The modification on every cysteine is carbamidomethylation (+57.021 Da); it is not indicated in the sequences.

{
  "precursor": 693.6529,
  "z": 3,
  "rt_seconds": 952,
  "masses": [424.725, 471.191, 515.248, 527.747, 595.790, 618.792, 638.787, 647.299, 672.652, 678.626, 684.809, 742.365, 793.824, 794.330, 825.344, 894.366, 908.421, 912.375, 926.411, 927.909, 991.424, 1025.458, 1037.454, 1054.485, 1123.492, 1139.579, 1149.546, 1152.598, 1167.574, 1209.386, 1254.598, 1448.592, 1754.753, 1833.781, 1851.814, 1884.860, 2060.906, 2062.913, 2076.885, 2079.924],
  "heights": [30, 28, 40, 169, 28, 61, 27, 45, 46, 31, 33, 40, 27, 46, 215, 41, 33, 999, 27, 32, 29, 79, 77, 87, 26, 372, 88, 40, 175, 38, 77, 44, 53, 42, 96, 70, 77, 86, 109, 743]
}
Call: INPHNPSM[Oxidation]FISGSCDSTAK
How sure: very likely, 85%
Competing matches: none of these (long shot, 15%)
Theoretical neutral mass: 2077.9197 Da
Bonds covered: 5 of 18
Specificity: one end was not made by the enzyme
Marked peaks:
| m/z | ion |
|---|---|
| 825.34 | y8 |
| 912.38 | y9 |
| 1025.46 | y10 |
| 1754.75 | y16 |
| 1851.81 | y17 |
| 926.41 | y17++ |
| 1054.49 | b9 |
| 527.75 | b9++ |
| 1167.57 | b10 |
| 1254.60 | b11 |
| 894.37 | y9-H2O |
| 1833.78 | y17-H2O |
| 742.37 | b7-H2O |
| 1037.45 | b9-NH3 |
| 1149.55 | b10-H2O |
| 618.79 | b11-H2O++ |
| 647.30 | b12-H2O++ |
| 1139.58 | a10 |

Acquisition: The sample derives from Phytophthora nicotianae. Proteolysis: trypsin. Instrument | timsTOF Pro.